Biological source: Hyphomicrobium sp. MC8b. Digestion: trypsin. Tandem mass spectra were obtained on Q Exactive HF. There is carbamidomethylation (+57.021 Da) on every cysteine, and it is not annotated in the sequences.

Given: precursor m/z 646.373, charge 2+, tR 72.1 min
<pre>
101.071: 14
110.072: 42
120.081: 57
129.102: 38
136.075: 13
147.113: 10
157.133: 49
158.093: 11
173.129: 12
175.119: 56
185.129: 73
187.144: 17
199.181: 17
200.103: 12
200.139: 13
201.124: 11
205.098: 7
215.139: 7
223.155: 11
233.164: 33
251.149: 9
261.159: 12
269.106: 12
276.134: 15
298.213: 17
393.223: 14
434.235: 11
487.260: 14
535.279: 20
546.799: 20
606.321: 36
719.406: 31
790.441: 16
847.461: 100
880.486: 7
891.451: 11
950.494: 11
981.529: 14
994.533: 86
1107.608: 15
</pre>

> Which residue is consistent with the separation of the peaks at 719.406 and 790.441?
The interval measures 71.035 and matches alanine (A), residue mass 71.037.

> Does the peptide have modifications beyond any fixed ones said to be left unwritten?
No modification to report.

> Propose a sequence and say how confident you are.
ALIFGALATGTTR
Estimated confidence: 0.99

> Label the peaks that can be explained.
175.119 y_1 | 434.235 y_4 | 535.279 y_5 | 606.321 y_6 | 719.406 y_7 | 790.441 y_8 | 847.461 y_9 | 994.533 y_10 | 1107.608 y_11 | 185.129 b_2 | 298.213 b_3 | 158.093 y_1-NH3 | 157.133 a_2 | 205.098 internal FG | 233.164 internal IF-CO | 261.159 internal IF | 276.134 internal FGA | 120.081 immonium F

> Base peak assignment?
The ion observed at m/z 847.461 is y_9. It represents the last 9 residues (GALATGTTR), charge 1+.

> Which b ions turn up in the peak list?
b2 and b3.

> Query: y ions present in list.
y1, y4, y5, y6, y7, y8, y9, y10 and y11.

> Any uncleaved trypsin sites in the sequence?
No missed cleavages.